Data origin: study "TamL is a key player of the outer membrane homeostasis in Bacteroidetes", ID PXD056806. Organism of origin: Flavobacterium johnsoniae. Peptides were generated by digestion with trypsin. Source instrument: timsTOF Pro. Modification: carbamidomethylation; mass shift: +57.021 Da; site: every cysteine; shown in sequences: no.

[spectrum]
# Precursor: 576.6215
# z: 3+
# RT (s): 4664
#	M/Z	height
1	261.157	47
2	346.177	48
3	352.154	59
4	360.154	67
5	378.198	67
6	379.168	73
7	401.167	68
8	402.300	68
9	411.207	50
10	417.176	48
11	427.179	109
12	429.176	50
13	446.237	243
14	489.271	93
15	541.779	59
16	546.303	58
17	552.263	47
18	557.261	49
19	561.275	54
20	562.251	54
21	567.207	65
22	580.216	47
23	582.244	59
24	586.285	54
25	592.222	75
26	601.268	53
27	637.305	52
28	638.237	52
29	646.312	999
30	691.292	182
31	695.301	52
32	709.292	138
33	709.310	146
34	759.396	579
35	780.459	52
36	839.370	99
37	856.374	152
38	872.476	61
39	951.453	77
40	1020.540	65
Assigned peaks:
- b3, 352.154
- int EAAE, 401.167
- y4, 446.237
- int VEFL, 489.271
- y5-H2O, 557.261
- b5-H2O, 562.251
- y6, 646.312
- b6-H2O, 691.292
- b6, 709.310
- y7, 759.396
- b7, 856.374
- y8, 872.476
- b8-H2O, 951.453
Candidate: TYSEVEFLLAEAAER, probability 90%
PTMs: none | Molecular formula: C77H118N18O27 | Monoisotopic mass: 1726.8414 Da | Intensity explained: 62% | Bond coverage: 6 of 14 | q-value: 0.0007 | Protein match: Starch-binding associating with outer membrane (SAMN05444388_103394, A0A1M5LA70) | Species: Flavobacterium johnsoniae | Neutral mass: 1726.843 Da | Order not fixed by the main ion series: T1-S3, E4-E6, A10-E11, A12-R15